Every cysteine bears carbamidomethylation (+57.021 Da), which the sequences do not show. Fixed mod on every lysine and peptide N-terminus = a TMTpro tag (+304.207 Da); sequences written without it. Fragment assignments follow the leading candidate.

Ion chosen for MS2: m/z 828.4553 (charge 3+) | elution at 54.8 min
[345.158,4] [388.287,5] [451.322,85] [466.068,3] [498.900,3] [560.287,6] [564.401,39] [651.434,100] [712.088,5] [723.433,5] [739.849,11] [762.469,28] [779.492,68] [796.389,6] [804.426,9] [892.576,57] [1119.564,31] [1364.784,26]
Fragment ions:
* 451.32 = y1
* 564.40 = y2
* 651.43 = y3
* 779.49 = y4
* 892.58 = y5
* 1364.78 = y9
* 804.43 = b5
* 1119.56 = b8
* 560.29 = b8(2+)
* 739.85 = b11(2+)
* 796.39 = b12(2+)
* 762.47 = y4-17
* 345.16 = internal CAL
Ranking:
1) GNRGDSIDQCALIQSIK (confidence 99%)
Elemental formula: C92[13C]14H181N27[15N]4O34S
Monoisotopic mass: 2482.3459 Da
Bond coverage: 8 of 16
Protein: Collagen alpha-3(VI) chain (COL6A3, P12111)
Protein's organism: Homo sapiens
Observed mass: 2482.344 Da

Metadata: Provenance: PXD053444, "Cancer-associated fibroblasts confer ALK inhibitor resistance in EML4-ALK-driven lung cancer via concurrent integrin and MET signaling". Species: Homo sapiens. The study asks how cancer-associated fibroblasts make EML4-ALK-driven non-small cell lung cancer cells resistant to ALK kinase inhibitors. Cell-type-specific labelling with amino acid precursors (CTAP) was combined with TMTpro 16-plex expression proteomics to compare cancer cells in monoculture and in coculture with fibroblasts, treated with vehicle (DMSO) or an ALK inhibitor, with 4 replicates each. All runs here are high-pH fractions of one multiplexed pool. Recorded for this sample: run type: fraction series; extract: whole proteome (no phospho-enrichment); tmt channels: vehicle (DMSO) or ALK inhibitor (AL1), monoculture or coculture with fibroblasts, 4 replicates each; fraction: 15. The enzyme used for digestion was trypsin. Instrument: Q Exactive.